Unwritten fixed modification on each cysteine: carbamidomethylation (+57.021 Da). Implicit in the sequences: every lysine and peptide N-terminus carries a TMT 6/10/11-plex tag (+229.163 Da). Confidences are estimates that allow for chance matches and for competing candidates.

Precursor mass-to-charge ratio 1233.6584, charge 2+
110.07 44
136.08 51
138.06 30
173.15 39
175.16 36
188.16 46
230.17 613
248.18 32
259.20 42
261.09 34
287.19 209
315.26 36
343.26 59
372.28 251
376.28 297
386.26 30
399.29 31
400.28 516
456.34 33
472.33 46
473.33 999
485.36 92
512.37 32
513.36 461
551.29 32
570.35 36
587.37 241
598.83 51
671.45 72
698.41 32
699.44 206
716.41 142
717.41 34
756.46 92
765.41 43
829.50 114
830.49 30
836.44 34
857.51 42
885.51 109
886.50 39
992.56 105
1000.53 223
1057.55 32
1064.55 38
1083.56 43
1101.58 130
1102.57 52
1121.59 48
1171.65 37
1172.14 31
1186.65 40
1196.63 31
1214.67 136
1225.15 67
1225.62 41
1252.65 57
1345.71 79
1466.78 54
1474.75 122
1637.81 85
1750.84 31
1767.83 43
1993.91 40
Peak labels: 376.28 (y1 +K), 473.33 (y2 +P), 587.37 (y3 +N), 716.41 (y4 +E), 829.50 (y5 +L), 992.56 (y6 +Y), 1252.65 (y8 +ME), 1466.78 (y10 +TL), 287.19 (b1 +G), 400.28 (b2 +I), 513.36 (b3 +I), 699.44 (b4 +W), 756.46 (b5 +G), 885.51 (b6 +E), 1000.53 (b7 +D), 1101.58 (b8 +T), 1214.67 (b9 +L), 1345.71 (b10 +M), 1474.75 (b11 +E), 1637.81 (b12 +Y), 570.35 (y3-17), 698.41 (y4-18), 1750.84 (y13-17), 1083.56 (b8-18), 259.20 (a1), 372.28 (a2), 485.36 (a3), 671.45 (a4), 857.51 (a6), 1225.15 (precursor-17(2+)), 261.09 (int ME), 136.08 (imm. Y), 230.17 (whole tag)
Sequences that fit:
1. GIIWGEDTLMEYLENPK: 99%
PTMs: only the fixed ones
Mass error: +4.2 ppm
Share of listed intensity explained: 83%
Backbone bonds with an ion: 16 of 16
Protein: Cytochrome c (CYCS, P99999)
Protein's organism: Homo sapiens
Measured neutral mass: 2465.302 Da
Order not fixed by the main ion series: none

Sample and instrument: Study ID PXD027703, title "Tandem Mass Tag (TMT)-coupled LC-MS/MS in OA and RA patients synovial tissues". Sample from Homo sapiens. Sample details: run type: fraction series; material: synovial tissue; mixed groups: rheumatoid arthritis pools and osteoarthritis pools; extract: high pH reversed-phase peptide fraction. The protease used was trypsin. Which instrument and fragmentation? Q Exactive and HCD.